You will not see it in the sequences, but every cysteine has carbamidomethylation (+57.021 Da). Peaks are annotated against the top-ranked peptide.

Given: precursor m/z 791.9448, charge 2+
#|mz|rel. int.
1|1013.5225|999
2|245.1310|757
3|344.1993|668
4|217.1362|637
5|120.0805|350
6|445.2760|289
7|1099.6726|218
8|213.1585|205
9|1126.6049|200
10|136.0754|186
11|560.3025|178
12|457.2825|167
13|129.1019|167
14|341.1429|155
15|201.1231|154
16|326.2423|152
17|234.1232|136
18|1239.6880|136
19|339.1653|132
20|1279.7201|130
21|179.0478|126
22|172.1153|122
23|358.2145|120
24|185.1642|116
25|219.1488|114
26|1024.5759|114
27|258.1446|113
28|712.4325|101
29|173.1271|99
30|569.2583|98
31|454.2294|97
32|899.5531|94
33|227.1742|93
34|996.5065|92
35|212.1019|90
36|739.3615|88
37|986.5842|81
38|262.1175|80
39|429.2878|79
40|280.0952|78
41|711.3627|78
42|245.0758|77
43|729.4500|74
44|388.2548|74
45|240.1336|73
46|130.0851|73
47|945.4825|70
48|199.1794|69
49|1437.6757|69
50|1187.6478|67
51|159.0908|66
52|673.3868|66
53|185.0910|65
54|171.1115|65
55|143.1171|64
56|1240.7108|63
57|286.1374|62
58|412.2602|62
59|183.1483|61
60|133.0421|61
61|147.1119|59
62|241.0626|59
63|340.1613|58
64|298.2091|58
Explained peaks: {"y1": 147.1119, "y3": 388.2548, "y4": 445.2760, "y5": 560.3025, "y6": 673.3868, "y9": 1013.5225, "y10": 1126.6049, "y11": 1239.6880, "b2": 245.1310, "b3": 344.1993, "b4": 457.2825, "y1-18": 129.1019, "y1-17": 130.0851, "y2-17": 258.1446, "a2": 217.1362, "a4": 429.2878, "internal GL-28": 143.1171, "internal GL": 171.1115, "internal IV-28": 185.1642, "internal LL-28": 199.1794, "internal PN": 212.1019, "internal IV": 213.1585, "internal LL": 227.1742, "internal IDG": 286.1374, "internal IVL": 326.2423, "internal PNE": 341.1429, "internal LPNE": 454.2294, "internal PNEID": 569.2583}
Possible sequences:
1. MIVLLPNEIDGLQK (confident, 99%)
PTMs: none
Formula: C71H123N17O21S
Precursor mass error: -3.1 ppm
Intensity explained: 62%
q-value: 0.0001
Observed mass: 1581.875 Da

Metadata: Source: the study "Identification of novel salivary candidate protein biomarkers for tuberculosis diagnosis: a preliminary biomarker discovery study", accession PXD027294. Sample species: Homo sapiens. Experimental condition: material: saliva. The peptides come from proteins digested with trypsin. Note that the data were acquired on Q Exactive with HCD fragmentation.